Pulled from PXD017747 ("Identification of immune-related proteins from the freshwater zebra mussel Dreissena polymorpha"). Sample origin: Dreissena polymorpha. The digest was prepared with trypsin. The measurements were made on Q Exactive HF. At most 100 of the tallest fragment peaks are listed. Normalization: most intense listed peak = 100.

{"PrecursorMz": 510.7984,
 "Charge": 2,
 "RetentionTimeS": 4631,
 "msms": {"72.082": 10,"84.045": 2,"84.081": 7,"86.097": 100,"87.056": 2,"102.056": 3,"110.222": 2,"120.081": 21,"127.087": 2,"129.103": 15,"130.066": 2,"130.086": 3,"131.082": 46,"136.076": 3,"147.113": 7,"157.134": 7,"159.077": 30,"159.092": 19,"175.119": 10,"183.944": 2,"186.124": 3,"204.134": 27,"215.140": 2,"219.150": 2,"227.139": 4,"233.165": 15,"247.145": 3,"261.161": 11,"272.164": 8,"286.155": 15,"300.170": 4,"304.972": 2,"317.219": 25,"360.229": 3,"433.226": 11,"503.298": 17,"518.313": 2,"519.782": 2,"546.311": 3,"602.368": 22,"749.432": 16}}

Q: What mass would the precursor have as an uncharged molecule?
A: First m/z − 1.00728, then × 2: 1019.582 Da.

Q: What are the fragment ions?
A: 72.082: V immonium; 84.081: K-17 immonium; 86.097: L/I immonium; 120.081: F immonium; 129.103: y1-18; 130.086: y1-17; 131.082: a2; 147.113: y1; 159.077: b2; 159.092: W immonium; 186.124: y2-18; 204.134: y2; 219.150: int FV-28; 233.165: int LF-28; 247.145: int FV; 261.161: int LF; 272.164: b3; 286.155: int VW; 300.170: int WI; 317.219: y3; 360.229: int LFV; 433.226: int FVW; 503.298: y4; 546.311: int LFVW; 602.368: y5; 749.432: y6

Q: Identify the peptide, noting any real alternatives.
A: SALFVWIGK
How sure: confident, 99%